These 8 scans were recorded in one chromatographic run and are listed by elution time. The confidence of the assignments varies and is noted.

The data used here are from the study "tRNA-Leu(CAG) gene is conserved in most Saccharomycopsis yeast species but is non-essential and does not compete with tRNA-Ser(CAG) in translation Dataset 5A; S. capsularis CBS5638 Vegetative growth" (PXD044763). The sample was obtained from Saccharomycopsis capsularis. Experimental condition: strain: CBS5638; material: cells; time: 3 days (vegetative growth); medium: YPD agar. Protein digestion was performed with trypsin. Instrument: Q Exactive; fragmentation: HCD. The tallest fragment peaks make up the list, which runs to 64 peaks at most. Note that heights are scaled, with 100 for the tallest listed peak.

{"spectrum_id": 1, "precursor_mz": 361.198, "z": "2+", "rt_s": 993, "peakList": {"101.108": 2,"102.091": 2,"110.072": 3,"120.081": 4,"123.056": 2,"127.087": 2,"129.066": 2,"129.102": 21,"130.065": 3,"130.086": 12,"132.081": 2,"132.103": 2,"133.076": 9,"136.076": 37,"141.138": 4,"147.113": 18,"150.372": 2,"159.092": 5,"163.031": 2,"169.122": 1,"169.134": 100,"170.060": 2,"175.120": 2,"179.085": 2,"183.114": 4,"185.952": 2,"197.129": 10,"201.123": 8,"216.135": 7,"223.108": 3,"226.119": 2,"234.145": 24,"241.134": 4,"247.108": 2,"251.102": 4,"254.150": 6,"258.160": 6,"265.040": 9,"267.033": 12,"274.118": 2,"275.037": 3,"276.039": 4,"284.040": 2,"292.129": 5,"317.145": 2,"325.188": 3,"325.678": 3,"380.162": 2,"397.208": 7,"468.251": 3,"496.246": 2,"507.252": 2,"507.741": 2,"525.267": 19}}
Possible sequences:
* [Delta:H(2)C(2)]-AVGAYSK, 0.85
* anything else, 0.15
Annotated peaks:
imm K: 101.108
int GA: 129.066
y(1)-H2O+: 129.102
y(1)-NH3+: 130.086
imm Y: 136.076
y(1)+: 147.113
a(2)+: 169.134
b(2)+: 197.129
y(2)-H2O+: 216.135
int YS-CO: 223.108
y(2)+: 234.145
int YS: 251.102
b(3)+: 254.150
int GAY: 292.129
b(4)+: 325.188
y(3)+: 397.208
y(4)+: 468.251
y(5)-H2O+: 507.252
y(5)+: 525.267

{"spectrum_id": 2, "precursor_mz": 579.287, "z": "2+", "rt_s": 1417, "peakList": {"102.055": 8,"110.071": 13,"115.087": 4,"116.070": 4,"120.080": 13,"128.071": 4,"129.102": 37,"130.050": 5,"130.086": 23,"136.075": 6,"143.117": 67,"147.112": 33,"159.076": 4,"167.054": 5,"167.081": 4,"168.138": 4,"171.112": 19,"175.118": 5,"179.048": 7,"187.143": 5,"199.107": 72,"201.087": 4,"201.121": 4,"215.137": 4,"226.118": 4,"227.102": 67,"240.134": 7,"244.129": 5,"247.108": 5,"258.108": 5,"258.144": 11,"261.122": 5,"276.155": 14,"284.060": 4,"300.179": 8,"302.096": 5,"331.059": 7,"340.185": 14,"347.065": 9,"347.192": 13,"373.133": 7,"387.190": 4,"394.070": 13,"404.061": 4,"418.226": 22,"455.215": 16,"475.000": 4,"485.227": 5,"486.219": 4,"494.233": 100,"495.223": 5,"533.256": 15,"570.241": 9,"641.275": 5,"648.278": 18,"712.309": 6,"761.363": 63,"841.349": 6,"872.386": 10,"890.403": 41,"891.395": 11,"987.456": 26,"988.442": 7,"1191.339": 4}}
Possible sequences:
* AVPELDDAAEK, 0.99
Annotated peaks:
imm E: 102.055
y(1)-H2O+: 129.102
y(1)-NH3+: 130.086
a(2)+: 143.117
y(1)+: 147.112
b(2)+: 171.112
int PE-CO: 199.107
int AE: 201.087
int PE: 227.102
int DAA: 258.108
y(2)-H2O+: 258.144
y(2)+: 276.155
int DDA: 302.096
int PEL: 340.185
y(3)+: 347.192
int DDAA: 373.133
y(4)+: 418.226
int PELD: 455.215
y(9)-H2O++: 485.227
y(9)++: 494.233
y(5)+: 533.256
int PELDD: 570.241
int PELDDA: 641.275
y(6)+: 648.278
y(7)+: 761.363
y(8)-H2O+: 872.386
y(8)+: 890.403
y(9)+: 987.456

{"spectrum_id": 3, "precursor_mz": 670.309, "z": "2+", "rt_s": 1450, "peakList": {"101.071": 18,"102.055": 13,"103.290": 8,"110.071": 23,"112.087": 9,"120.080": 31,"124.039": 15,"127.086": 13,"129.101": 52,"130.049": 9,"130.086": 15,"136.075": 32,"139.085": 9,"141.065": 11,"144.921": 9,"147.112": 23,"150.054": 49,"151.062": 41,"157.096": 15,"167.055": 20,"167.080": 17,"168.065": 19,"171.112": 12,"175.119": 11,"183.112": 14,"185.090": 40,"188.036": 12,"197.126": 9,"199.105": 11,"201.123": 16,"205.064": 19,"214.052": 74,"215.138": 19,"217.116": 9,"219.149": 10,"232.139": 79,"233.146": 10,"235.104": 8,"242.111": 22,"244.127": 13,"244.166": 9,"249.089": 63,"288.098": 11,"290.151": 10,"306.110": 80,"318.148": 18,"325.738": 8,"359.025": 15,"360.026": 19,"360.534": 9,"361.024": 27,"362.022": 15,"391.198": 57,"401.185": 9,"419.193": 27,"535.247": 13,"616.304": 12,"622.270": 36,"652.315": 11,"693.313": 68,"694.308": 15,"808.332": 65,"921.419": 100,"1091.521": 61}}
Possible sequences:
* DMGLLDASTSDGR selected as M+2, 0.99
Annotated peaks:
imm R-NH3: 112.087
y(1)+: 175.119
y(2)+: 232.139
y(5)+: 535.247
y(6)+: 622.270
y(7)+: 693.313
y(8)+: 808.332
y(9)+: 921.419
y(11)+: 1091.521

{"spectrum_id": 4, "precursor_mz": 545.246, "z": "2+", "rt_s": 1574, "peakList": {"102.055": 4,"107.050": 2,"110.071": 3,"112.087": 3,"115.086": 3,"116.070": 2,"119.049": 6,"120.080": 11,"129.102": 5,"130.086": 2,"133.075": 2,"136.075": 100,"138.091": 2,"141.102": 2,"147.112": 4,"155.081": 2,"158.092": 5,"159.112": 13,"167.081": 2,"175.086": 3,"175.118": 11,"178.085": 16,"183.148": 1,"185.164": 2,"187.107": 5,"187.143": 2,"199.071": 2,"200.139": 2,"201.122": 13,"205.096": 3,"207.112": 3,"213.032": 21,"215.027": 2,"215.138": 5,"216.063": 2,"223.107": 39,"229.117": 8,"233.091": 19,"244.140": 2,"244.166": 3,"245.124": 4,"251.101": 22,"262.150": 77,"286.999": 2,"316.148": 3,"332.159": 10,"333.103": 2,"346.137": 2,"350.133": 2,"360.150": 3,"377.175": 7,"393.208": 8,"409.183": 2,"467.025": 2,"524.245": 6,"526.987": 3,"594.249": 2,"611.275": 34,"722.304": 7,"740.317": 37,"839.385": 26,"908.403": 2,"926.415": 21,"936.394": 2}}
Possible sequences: not identified

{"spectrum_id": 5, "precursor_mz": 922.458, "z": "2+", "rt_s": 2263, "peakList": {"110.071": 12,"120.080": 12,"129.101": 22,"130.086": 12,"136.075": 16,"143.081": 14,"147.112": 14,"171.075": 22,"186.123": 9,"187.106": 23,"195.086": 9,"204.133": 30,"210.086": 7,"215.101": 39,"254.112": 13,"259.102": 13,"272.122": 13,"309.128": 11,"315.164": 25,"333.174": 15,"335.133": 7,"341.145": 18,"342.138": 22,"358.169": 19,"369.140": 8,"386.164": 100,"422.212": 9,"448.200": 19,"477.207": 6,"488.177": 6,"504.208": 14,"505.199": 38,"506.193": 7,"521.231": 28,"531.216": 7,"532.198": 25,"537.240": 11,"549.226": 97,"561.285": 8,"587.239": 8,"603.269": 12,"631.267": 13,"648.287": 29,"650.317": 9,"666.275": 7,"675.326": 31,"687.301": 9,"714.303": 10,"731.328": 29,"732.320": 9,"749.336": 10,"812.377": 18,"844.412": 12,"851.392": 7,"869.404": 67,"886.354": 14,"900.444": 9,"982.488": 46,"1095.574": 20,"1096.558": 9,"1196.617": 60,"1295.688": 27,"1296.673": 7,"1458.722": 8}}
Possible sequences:
* [Delta:H(2)C(2)]-TSGNYVTVIGHNLEEGK, 0.55
* [Delta:H(2)C(2)]-TSGNYVTIVGHNLEEGK, 0.30
* anything else, 0.15
The peaks leave doubt about the order of one residue pair.
Annotated peaks (top candidate):
imm H: 110.071
y(1)-H2O+: 129.101
y(1)-NH3+: 130.086
imm Y: 136.075
y(1)+: 147.112
y(2)-H2O+: 186.123
a(2)+: 187.106
int GH: 195.086
y(2)+: 204.133
b(2)+: 215.101
b(3)-H2O+: 254.112
int SGN: 259.102
b(3)+: 272.122
int GHN: 309.128
y(3)-H2O+: 315.164
y(3)+: 333.174
int GNY: 335.133
a(4)+: 358.169
b(4)-NH3+: 369.140
b(4)+: 386.164
int IGHN: 422.212
a(5)+: 521.231
b(5)-H2O+: 531.216
b(5)-NH3+: 532.198
b(5)+: 549.226
b(6)-NH3+: 631.267
b(6)+: 648.287
b(7)-H2O+: 731.328
b(7)-NH3+: 732.320
b(7)+: 749.336
b(15)-NH3++: 812.377
y(10)+: 1095.574
y(11)+: 1196.617
y(12)+: 1295.688

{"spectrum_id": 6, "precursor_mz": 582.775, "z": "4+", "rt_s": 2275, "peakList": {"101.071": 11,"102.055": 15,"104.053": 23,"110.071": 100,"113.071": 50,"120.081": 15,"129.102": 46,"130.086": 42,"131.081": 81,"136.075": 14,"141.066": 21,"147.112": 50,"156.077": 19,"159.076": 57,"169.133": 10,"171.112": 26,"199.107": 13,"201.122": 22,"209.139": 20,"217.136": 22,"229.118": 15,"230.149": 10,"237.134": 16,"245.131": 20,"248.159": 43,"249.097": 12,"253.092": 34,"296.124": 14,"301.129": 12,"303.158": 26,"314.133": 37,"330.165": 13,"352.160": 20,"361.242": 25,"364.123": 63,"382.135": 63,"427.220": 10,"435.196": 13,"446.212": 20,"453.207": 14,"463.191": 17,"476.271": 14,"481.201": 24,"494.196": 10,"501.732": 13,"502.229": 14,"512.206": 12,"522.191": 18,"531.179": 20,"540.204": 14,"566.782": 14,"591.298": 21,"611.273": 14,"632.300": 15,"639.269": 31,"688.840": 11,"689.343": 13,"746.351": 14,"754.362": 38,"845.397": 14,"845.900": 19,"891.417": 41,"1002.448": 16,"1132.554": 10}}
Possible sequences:
* ATPDH[Oxidation]VPTDLMLQHYDDLTK selected as M+2, 0.50
* ATP[Oxidation]DHVPTDLMLQHYDDLTK selected as M+2, 0.30
* ATPDHVP[Oxidation]TDLMLQHYDDLTK selected as M+2, 0.10
* ATPDHVPTDLM[Oxidation]LQHYDDLTK selected as M+2, 0.05
Too few site-determining ions to place the modification firmly.
Annotated peaks (top candidate):
imm Q: 101.071
imm M: 104.053
imm H: 110.071
y(1)-H2O+: 129.102
y(1)-NH3+: 130.086
imm Y: 136.075
y(1)+: 147.112
y(2)-H2O+: 230.149
y(2)+: 248.159
int TPD-H2O: 296.124
int TPD: 314.133
int TDL: 330.165
y(3)+: 361.242
int PTDL: 427.220
y(7)++: 446.212
y(4)+: 476.271
y(8)-NH3++: 501.732
int HYDD: 531.179
y(9)++: 566.782
y(5)+: 591.298
y(10)++: 632.300
y(11)++: 688.840
y(11)++ isotope: 689.343
y(12)++: 746.351
y(6)+: 754.362
y(14)++: 845.397
y(14)++ isotope: 845.900
y(7)+: 891.417
y(8)-NH3+: 1002.448
y(9)+: 1132.554

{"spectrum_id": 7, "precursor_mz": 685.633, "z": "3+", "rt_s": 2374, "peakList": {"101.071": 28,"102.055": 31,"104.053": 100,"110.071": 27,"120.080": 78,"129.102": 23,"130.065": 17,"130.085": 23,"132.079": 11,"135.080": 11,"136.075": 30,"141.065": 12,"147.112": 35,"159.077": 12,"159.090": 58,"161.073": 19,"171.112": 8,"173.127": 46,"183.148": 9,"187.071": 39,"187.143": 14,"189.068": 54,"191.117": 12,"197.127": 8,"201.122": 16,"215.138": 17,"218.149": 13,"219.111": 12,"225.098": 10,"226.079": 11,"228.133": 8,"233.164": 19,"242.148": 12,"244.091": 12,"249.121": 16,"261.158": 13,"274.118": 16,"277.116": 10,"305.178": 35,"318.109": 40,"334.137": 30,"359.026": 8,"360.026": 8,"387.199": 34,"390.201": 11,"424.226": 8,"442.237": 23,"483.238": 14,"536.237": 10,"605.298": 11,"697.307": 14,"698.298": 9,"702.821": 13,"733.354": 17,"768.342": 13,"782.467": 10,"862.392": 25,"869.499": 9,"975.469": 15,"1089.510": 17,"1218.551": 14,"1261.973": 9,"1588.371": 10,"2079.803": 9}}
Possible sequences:
* MGQ[Deamidated]FADWENLEQYHSAK, 0.90
Annotated peaks:
imm Q: 101.071
imm E: 102.055
imm M: 104.053
imm H: 110.071
imm F: 120.080
y(1)-H2O+: 129.102
y(1)-NH3+: 130.085
imm Y: 136.075
y(1)+: 147.112
imm W: 159.090
a(2)+: 161.073
int GQ[Deamidated]: 187.071
b(2)+: 189.068
int FA-CO: 191.117
y(2)-NH3+: 201.122
y(2)+: 218.149
int FA: 219.111
int HS: 225.098
int EN-H2O: 226.079
int NL: 228.133
int EN: 244.091
int Q[Deamidated]F-CO: 249.121
int Q[Deamidated]F: 277.116
y(3)+: 305.178
b(3)+: 318.109
int GQ[Deamidated]F: 334.137
y(4)-H2O+: 424.226
y(4)+: 442.237
y(5)+: 605.298
y(11)++: 702.821
y(6)+: 733.354
y(7)+: 862.392
y(8)+: 975.469
y(9)+: 1089.510
y(10)+: 1218.551

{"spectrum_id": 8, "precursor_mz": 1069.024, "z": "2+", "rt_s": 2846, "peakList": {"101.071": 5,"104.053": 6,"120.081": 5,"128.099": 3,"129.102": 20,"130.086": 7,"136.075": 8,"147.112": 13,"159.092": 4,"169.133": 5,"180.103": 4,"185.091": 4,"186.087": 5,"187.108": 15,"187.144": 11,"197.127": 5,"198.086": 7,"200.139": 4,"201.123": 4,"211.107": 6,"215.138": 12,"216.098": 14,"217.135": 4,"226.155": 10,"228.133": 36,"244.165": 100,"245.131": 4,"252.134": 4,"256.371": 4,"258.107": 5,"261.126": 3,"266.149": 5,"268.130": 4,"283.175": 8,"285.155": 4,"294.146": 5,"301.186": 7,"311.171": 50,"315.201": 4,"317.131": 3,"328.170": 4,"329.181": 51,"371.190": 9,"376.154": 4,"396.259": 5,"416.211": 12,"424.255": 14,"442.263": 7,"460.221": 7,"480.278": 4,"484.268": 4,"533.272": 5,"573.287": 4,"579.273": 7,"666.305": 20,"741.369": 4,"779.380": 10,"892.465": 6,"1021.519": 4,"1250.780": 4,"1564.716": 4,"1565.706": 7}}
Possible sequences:
* LNTLMGQTEQELLSYGDPK, 0.99
Annotated peaks:
imm Q: 101.071
imm M: 104.053
y(1)-H2O+: 129.102
y(1)-NH3+: 130.086
imm Y: 136.075
y(1)+: 147.112
int GQ: 186.087
int TL-CO: 187.144
int TL-H2O: 197.127
int NT-H2O: 198.086
a(2)+: 200.139
int LS: 201.123
b(2)-NH3+: 211.107
int TL: 215.138
int NT: 216.098
int LM-CO: 217.135
y(2)-H2O+: 226.155
b(2)+: 228.133
y(2)+: 244.165
int LM: 245.131
int EQ: 258.107
a(3)+: 301.186
b(3)-H2O+: 311.171
b(3)+: 329.181
int QEL: 371.190
y(4)+: 416.211
b(4)-H2O+: 424.255
b(4)+: 442.263
int NTLM: 460.221
y(5)+: 579.273
y(6)+: 666.305
b(7)-NH3+: 741.369
y(7)+: 779.380
y(8)+: 892.465
y(9)+: 1021.519
y(14)+: 1564.716